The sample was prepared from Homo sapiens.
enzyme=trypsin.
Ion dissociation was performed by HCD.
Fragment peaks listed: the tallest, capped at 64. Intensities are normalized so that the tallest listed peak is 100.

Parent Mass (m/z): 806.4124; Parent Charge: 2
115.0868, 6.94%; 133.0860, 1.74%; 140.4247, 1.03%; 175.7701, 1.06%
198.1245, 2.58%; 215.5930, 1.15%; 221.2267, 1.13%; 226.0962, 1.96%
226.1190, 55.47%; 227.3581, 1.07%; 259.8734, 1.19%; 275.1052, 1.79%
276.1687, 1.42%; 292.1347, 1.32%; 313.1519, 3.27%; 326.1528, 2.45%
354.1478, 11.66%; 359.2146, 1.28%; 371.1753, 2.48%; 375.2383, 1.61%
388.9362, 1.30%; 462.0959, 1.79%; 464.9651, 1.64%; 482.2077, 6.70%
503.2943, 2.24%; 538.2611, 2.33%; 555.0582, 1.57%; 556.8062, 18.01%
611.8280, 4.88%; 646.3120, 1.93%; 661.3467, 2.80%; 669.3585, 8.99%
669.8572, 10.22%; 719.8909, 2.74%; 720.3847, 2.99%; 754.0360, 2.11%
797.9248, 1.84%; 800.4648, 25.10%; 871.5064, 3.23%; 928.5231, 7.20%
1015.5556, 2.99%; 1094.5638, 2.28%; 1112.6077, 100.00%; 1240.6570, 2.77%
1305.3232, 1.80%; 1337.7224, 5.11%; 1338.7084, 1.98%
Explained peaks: 276.1687 (y2); 375.2383 (y3); 503.2943 (y4); 800.4648 (y7); 871.5064 (y8); 928.5231 (y9); 1015.5556 (y10); 1112.6077 (y11); 556.8062 (y11 2+); 1240.6570 (y12); 1337.7224 (y13); 669.3585 (y13 2+); 719.8909 (y14 2+); 275.1052 (b2); 611.8280 (y12-H2O 2+); 354.1478 (b3-H2O); 482.2077 (b4-H2O); 198.1245 (PQ-CO internal); 226.1190 (PQ internal); 313.1519 (QPS internal); 538.2611 (PQPSGA internal); 669.8572 (y13 2+ iso1)
Top hit: (+42.01)-MTPQPSGAPTVQVTR [confident]
PTMs: acetylation on the N-terminus; Calculated monoisotopic mass: 1610.8086 Da; Error: +1.0 ppm; Cleavages seen: 11 of 14; From protein: Neurogenin-3 (NEUROG3, Q9Y4Z2); Neutral mass: 1610.810 Da